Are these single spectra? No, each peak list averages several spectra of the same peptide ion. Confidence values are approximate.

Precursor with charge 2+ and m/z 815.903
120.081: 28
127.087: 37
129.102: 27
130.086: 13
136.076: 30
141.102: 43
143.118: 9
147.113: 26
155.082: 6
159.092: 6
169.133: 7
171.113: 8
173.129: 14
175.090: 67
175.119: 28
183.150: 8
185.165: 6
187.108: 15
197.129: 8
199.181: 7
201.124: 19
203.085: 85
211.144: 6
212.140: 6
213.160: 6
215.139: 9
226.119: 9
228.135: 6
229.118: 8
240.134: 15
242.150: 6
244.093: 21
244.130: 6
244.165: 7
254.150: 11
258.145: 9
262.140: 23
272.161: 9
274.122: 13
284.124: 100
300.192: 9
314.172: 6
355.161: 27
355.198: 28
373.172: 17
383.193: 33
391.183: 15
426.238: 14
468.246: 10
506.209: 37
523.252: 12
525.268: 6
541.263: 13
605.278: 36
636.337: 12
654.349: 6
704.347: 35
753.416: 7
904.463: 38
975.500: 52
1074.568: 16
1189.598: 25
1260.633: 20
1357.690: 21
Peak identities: y1 at 147.113, y2 at 262.140, y3 at 391.183, y4 at 506.209, y5 at 605.278, y6 at 704.347, y8 at 904.463, y9 at 975.500, y10 at 1074.568, y11 at 1189.598, y12 at 1260.633, y13 at 1357.690, b2 at 203.085, b3 at 274.122, y1-H2O at 129.102, y1-NH3 at 130.086, y2-H2O at 244.130, y3-H2O at 373.172, a2 at 175.090, int. VA-CO at 143.118, int. VA at 171.113, int. SI-CO at 173.129, int. IV-CO at 185.165, int. SI at 201.124, int. IV at 213.160, int. APA at 240.134, int. ASI-H2O at 254.150, int. VAS at 258.145, int. ASI at 272.161, int. PAD at 284.124, int. SIV at 300.192, int. VVD at 314.172, int. APAD at 355.161, int. PADV at 383.193, int. PADVAS at 541.263
Shortlist:
  AMAPADVASIVVDEDK | 0.99
Mods: none | Theoretical neutral mass: 1629.7920 Da | Intensity explained: 69% | Bonds covered: 13 of 15 | Organism: Escherichia coli | Residues whose order the peaks leave open: A1-M2, S9-I10

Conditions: Organism of origin: Escherichia coli. Frag. method: HCD.